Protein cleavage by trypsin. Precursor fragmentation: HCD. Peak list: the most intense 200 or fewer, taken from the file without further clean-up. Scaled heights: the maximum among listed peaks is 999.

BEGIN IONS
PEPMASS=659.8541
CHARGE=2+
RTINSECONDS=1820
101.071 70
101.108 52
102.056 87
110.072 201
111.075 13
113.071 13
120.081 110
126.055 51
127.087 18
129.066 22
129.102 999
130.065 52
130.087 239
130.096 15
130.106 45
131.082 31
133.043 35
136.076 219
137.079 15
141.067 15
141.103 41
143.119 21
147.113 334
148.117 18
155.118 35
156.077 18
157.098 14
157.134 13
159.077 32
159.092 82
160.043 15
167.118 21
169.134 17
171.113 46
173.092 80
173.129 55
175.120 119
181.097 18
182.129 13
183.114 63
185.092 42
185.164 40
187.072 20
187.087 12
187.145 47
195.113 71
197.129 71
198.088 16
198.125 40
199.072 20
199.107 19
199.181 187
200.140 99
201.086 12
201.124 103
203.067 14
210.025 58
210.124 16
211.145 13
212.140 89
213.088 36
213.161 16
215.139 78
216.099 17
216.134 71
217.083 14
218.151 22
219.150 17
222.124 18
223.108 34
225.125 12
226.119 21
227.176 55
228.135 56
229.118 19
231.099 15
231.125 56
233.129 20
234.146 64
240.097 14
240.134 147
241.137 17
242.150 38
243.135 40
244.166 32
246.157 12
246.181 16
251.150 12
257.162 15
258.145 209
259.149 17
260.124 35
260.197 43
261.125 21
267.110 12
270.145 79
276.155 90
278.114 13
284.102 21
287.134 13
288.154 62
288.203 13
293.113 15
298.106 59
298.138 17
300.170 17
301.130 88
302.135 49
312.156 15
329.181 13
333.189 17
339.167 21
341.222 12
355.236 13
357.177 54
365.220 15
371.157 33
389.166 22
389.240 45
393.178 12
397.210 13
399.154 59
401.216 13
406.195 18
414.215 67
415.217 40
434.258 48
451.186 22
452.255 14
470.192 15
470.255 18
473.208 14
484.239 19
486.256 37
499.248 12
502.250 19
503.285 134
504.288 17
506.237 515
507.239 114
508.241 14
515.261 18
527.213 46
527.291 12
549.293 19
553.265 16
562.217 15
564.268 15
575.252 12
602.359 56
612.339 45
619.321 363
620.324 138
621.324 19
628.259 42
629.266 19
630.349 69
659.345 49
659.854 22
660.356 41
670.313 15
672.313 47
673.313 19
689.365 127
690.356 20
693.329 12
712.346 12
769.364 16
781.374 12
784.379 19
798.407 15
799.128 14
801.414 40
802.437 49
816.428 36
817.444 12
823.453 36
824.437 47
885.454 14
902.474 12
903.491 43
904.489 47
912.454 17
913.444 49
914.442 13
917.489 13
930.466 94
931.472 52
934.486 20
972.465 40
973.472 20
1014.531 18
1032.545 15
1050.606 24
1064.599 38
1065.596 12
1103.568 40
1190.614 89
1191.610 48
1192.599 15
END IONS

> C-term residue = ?
Lysine, symbol K.

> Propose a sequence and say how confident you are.
KSAETLWNIQ(deam)K
Confidence in the match: firm, 99%

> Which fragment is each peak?
a1+: 101.108
imm. E: 102.056
y1-H2O+: 129.102
y1-NH3+: 130.087
y1+: 147.113
y1+ 13C: 148.117
imm. W: 159.092
b2-H2O+: 198.125
b2-NH3+: 199.107
b2+: 216.134
y2-H2O+: 258.145
y2-H2O+ 13C: 259.149
b3-NH3+: 270.145
y2+: 276.155
internal AET: 302.135
internal NIQ(deam): 357.177
internal SAET: 389.166
y3+: 389.240
internal TLW: 401.216
internal LWN: 414.215
internal AETL: 415.217
y7++: 452.255
y4-NH3+: 486.256
b5-H2O+: 499.248
y4+: 503.285
y4+ 13C: 504.288
internal TLWN: 515.261
b6-H2O+: 612.339
b6+: 630.349
precursor++: 659.854
y5+: 689.365
b7-H2O+: 798.407
y6+: 802.437
b7+: 816.428
a8+: 902.474
y7+: 903.491
y7+ 13C: 904.489
b8-H2O+: 912.454
b8-NH3+: 913.444
b8-NH3+ 13C: 914.442
b8+: 930.466
b8+ 13C: 931.472
y8-H2O+: 1014.531
y8+: 1032.545
y9+: 1103.568
y10+: 1190.614
y10+ 13C: 1191.610

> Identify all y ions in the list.
y1, y2, y3, y4, y5, y6, y7, y8, y9 and y10.